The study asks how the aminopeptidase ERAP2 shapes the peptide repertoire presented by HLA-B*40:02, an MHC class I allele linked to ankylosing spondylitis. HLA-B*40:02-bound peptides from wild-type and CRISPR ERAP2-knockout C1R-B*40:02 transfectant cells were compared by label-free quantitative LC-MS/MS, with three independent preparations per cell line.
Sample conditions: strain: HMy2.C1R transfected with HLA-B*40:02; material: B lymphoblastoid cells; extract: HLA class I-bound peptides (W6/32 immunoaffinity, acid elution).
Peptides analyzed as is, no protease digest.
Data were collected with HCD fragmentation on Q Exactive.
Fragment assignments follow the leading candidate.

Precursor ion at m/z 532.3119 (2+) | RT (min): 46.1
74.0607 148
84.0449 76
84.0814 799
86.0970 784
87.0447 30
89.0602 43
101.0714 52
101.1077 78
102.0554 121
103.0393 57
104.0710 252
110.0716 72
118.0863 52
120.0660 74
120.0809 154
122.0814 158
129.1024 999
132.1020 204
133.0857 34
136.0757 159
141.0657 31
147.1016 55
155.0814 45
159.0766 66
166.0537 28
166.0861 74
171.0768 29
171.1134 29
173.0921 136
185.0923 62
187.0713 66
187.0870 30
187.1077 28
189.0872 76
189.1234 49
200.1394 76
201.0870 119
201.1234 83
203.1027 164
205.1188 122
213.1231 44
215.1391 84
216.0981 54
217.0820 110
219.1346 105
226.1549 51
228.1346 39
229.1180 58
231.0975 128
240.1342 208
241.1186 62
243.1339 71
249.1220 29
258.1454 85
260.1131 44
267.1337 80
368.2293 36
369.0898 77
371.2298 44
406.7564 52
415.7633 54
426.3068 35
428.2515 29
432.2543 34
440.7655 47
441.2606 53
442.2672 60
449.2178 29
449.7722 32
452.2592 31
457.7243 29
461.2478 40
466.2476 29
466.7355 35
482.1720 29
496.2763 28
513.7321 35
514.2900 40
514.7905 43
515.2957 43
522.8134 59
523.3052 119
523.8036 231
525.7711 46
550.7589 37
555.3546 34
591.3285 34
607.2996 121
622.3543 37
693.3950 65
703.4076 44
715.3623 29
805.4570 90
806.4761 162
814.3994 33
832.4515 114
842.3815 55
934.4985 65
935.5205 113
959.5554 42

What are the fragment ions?
74.0607  Imm-T
84.0449  Imm-E-H2O
84.0814  Imm-K-NH3
86.0970  Imm-L/I
101.1077  a1
102.0554  Imm-E
120.0809  Imm-F
166.0861  y1
213.1231  b4-NH3++
240.1342  b2-H2O
241.1186  b2-NH3
249.1220  y2-H2O
258.1454  b2
267.1337  y2
371.2298  b3
426.3068  internal LAKI
440.7655  b8-H2O++
441.2606  b8-NH3++
442.2672  b4
449.7722  b8++
523.3052  precursor-H2O++
523.8036  precursor-NH3++
622.3543  y5
693.3950  y6
806.4761  y7
935.5205  y8

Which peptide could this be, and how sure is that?
KELAKINTF (confident)

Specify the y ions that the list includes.
y1, y2, y5, y6, y7 and y8.

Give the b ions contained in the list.
b2, b3, b4 and b8.

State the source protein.
Solute carrier family 53 member 1 (XPR1, Q9UBH6), residues 64 to 72.

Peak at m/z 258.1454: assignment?
The peak at m/z 258.1454 is assigned to b2, which represents the first 2 residues (KE), charge 1+.